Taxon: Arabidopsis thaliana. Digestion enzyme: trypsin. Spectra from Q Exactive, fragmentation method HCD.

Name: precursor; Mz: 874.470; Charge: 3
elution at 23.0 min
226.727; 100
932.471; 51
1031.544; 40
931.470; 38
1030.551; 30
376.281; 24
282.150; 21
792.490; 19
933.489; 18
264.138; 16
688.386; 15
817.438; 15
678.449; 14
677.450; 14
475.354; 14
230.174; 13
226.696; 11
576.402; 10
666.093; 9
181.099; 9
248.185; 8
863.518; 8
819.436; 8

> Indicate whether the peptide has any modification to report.
Yes, as follows: a TMT 6/10/11-plex tag on the N-terminus and a TMT 6/10/11-plex tag on K21.

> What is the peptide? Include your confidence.
(tmt)-SIEEENVPTTVDSGAADTTVK(tmt) - 99%

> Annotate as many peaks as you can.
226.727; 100 none
932.471; 51 none
1031.544; 40 none
931.470; 38 b(6)
1030.551; 30 b(7)
376.281; 24 y(1)
282.150; 21 none
792.490; 19 y(5)
933.489; 18 none
264.138; 16 none
688.386; 15 b(4)
817.438; 15 b(5)
678.449; 14 none
677.450; 14 y(4)
475.354; 14 y(2)
230.174; 13 tag ion
226.696; 11 none
576.402; 10 y(3)
666.093; 9 none
181.099; 9 none
248.185; 8 none
863.518; 8 y(6)
819.436; 8 none

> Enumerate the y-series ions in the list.
y1, y2, y3, y4, y5 and y6.

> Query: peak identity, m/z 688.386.
At m/z 688.386 the ion is b(4), which denotes the first 4 residues (SIEE), charge 1+.